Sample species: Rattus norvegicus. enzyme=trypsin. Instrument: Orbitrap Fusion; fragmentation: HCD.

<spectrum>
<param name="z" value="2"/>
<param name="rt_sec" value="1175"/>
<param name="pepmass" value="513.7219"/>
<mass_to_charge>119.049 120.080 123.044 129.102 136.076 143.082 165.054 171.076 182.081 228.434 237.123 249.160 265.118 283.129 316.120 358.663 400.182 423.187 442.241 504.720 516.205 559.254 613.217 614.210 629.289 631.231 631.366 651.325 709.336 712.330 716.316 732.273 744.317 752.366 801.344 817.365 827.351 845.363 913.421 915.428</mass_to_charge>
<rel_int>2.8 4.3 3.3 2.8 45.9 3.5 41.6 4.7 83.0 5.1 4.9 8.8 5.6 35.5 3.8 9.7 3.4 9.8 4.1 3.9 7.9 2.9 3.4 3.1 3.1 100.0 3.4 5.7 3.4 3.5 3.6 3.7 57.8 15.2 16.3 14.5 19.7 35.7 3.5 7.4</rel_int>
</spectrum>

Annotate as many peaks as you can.
y1 (182.081), y2 (283.129), b4 (516.205), b5 (631.231), b5^2+ (316.120), b6 (744.317), b7 (845.363), b7^2+ (423.187), y2-H2O (265.118), b5-H2O (613.217), b5-NH3 (614.210), b7-H2O (827.351), a6 (716.316), a7 (817.365), precursor-H2O^2+ (504.720), imm(Y) (136.076)

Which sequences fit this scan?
{"DDREDITY": "high, 95%"}

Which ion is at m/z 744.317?
The identity of the m/z 744.317 peak is b6: the first 6 residues (DDREDI), charge 1+.

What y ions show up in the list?
y1 and y2.

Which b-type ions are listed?
b4, b5, b6 and b7.

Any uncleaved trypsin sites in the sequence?
1; cleavage was missed after R3.